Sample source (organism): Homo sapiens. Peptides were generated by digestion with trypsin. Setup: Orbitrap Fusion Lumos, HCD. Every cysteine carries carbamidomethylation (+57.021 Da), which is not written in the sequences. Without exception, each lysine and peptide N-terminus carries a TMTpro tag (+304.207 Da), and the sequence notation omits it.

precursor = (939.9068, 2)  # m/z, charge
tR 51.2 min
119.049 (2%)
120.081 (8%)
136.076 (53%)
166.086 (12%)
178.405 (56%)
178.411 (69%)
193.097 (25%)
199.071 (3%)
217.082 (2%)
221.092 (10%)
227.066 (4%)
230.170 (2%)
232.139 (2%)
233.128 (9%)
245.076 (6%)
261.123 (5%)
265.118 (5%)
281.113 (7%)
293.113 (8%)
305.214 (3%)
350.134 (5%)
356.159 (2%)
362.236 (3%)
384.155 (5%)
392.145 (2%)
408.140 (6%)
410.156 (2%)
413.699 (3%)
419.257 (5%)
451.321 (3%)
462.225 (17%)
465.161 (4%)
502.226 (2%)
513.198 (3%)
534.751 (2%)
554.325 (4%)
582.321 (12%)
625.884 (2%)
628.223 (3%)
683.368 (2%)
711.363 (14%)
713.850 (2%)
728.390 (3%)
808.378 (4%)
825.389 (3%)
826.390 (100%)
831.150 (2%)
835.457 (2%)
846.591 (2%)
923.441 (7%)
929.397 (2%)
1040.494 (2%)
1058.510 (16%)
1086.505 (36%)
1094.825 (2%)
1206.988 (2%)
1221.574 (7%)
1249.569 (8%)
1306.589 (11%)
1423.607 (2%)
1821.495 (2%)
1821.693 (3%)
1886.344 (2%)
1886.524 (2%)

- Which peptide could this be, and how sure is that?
  GGYEDPYYGYEDF (firm, 99%)

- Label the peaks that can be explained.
  826.390 b5, 136.076 imm Y, 1086.505 b7, 193.097 int(GY-CO), 1058.510 a7, 711.363 b4, 166.086 y1, 582.321 b3, 1306.589 b9, 221.092 int(GY), 233.128 int(PY-CO), 120.081 imm F, 293.113 int(YE), 1249.569 b8, 1221.574 a8, 281.113 y2, 923.441 b6, 408.140 int(YED), 245.076 int(ED), 350.134 int(GYE), 419.257 b2, 261.123 int(PY), 265.118 int(YE-CO), 384.155 int(YYG), 227.066 int(ED-H2O), 465.161 int(GYED), 808.378 b5-H2O, 554.325 a3, 362.236 b1, 305.214 intact tag, 513.198 int(YGYE), 683.368 a4, 410.156 y3, 392.145 y3-H2O, 217.082 int(ED-CO)

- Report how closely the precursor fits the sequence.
  The theoretical m/z is 939.9051, which gives an error of +1.8 ppm.

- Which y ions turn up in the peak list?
  y1, y2 and y3.

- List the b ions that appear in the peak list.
  b1, b2, b3, b4, b5, b6, b7, b8 and b9.